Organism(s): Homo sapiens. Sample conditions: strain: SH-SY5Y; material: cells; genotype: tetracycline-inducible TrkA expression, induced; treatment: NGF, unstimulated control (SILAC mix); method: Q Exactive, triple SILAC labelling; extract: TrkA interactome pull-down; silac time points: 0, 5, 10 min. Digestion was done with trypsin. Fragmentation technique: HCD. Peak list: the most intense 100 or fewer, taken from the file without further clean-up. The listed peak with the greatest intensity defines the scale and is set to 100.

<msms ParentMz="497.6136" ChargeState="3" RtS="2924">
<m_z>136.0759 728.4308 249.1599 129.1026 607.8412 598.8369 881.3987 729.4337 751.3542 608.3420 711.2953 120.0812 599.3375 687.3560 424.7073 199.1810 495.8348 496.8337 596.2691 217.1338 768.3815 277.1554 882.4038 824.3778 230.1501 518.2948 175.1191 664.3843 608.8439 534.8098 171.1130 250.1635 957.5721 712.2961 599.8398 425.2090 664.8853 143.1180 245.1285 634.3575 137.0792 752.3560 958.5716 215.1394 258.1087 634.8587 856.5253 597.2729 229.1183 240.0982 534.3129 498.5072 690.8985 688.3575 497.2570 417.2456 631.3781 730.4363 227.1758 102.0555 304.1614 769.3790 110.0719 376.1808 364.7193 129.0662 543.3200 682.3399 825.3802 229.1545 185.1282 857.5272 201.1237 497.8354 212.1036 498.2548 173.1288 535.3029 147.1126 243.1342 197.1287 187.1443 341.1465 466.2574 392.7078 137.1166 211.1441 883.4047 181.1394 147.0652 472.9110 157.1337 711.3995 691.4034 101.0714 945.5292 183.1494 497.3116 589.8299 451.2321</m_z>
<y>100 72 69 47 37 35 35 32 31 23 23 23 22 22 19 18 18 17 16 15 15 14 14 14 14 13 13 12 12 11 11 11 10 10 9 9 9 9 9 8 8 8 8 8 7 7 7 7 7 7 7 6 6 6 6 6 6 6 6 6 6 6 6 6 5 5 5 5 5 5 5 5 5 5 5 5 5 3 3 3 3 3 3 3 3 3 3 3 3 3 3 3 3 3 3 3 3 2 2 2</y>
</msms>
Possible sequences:
#1 YIQ(+0.98)QTKPLTLER - 95%
Mods: deamidation on Q3; Formula: C67H111N17O21; Theoretical neutral mass: 1489.8140 Da; Mass error: +3.3 ppm; Share of listed intensity explained: 53%; Source protein: Cleavage and polyadenylation specificity factor subunit 5 (NUDT21, O43809); Position in protein: 24-35; Observed mass: 1489.819 Da; Residues the ladder does not order: none
Marked peaks: Q immonium 101.0714, E immonium 102.0555, Y immonium 136.0759, Y immonium isotope 137.0792, y1 175.1191, PL-28 internal 183.1494, LT-28 internal 187.1443, LT-18 internal 197.1287, PL internal 211.1441, LT internal 215.1394, TK internal 230.1501, IQ(+0.98) internal 243.1342, a2 249.1599, a2 isotope 250.1635, Q(+0.98)Q internal 258.1087, b2 277.1554, y2 304.1614, y6^2+ 364.7193, y3 417.2456, y4 518.2948, y9-18^2+ 534.3129, y9-17^2+ 534.8098, y9^2+ 543.3200, y10-18^2+ 598.8369, y10-18^2+ isotope 599.3375, y10-18^2+ 2nd isotope 599.8398, y10^2+ 607.8412, y10^2+ isotope 608.3420, y10^2+ 2nd isotope 608.8439, y5 631.3781, y11^2+ 664.3843, y11^2+ isotope 664.8853, y6-17 711.3995, y6 728.4308, y6 isotope 729.4337, y6 2nd isotope 730.4363, y7 856.5253, y7 isotope 857.5272, y8 957.5721, y8 isotope 958.5716